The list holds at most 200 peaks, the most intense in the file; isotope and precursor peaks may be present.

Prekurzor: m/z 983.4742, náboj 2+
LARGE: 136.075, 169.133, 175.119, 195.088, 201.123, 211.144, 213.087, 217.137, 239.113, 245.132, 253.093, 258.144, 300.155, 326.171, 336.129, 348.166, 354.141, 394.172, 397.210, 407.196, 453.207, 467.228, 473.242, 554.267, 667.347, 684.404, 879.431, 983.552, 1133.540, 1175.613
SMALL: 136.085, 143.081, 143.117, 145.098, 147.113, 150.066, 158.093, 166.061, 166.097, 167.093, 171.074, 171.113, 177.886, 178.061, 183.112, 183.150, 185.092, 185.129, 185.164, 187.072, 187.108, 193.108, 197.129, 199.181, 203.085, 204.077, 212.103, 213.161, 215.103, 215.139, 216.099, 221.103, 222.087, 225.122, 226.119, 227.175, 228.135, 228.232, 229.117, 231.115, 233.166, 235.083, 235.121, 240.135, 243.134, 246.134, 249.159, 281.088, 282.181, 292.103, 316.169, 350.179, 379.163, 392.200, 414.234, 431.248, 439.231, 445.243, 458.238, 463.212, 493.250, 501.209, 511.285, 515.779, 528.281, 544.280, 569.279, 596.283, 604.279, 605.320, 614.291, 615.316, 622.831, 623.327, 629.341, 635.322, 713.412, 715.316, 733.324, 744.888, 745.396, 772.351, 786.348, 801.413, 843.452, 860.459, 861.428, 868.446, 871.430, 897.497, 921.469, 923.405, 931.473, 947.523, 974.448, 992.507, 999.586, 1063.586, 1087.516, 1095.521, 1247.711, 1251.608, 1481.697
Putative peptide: THDLFTGVCLPDLFMEK (almost certain, 99%)
Formula: C89H136N20O26S2
Precursor error: -1.9 ppm
Intensity explained: 33%
Bond coverage: 12 of 16
Protein match: Ribonucleoside-diphosphate reductase (BG04_1875, A0A0B6AI11)
Residues: 328-344
Observed mass: 1964.934 Da
Residues whose order the peaks leave open: T1-H2, G7-V8, P11-D12, M15-E16
Assigned peaks: {"147.113": "y1", "221.103": "b2-H2O", "239.113": "b2", "258.144": "y2-H2O", "316.169": "int(VCL)", "326.171": "int(LPD)", "336.129": "b3-H2O", "354.141": "b3", "392.200": "int(LFM)", "407.196": "y3", "439.231": "a4", "467.228": "b4", "473.242": "int(PDLF)", "554.267": "y4", "596.283": "b5-H2O", "604.279": "int(PDLFM)", "614.291": "b5", "667.347": "y5", "733.324": "int(PDLFME)", "871.430": "b8", "879.431": "y7", "974.448": "b9", "992.507": "y8", "1087.516": "b10", "1095.521": "y9", "1251.608": "y11"}

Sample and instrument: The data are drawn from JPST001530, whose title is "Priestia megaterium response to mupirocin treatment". This sample is of Priestia megaterium NBRC 15308 = ATCC 14581 origin. The sample: strain: NBRC 15308 (ATCC 14581). Cleaved with trypsin. Acquired on Q Exactive.